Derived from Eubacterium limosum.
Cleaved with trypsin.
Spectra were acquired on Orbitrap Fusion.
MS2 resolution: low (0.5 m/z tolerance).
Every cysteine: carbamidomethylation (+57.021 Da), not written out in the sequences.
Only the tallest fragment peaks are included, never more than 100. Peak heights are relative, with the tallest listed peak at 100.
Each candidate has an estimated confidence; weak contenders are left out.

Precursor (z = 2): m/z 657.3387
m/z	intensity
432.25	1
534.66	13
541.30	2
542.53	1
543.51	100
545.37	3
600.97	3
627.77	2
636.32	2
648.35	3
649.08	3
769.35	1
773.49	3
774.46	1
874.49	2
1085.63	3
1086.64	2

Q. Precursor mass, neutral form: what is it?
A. Result 1312.663 Da; calc: (m/z − 1.00728) × 2.

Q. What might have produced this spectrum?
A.
  IDPNTLDLQER (99%)

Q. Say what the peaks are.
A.
432.25: y3
534.66: y9-H2O 2+
541.30: b5
543.51: y9 2+
545.37: y4
600.97: y10 2+
636.32: b6-H2O
648.35: p-H2O 2+
649.08: p-NH3 2+
769.35: b7
773.49: y6
774.46: y6 iso1
1085.63: y9
1086.64: y9 iso1

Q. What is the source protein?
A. Small ribosomal subunit protein uS5 (rpsE, A0A0U3F725), residues 6 to 16.

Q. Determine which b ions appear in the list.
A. b5 and b7.

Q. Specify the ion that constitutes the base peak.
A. The peak at m/z 543.51 comes from y9 2+, that is, the last 9 residues (PNTLDLQER), charge 2+.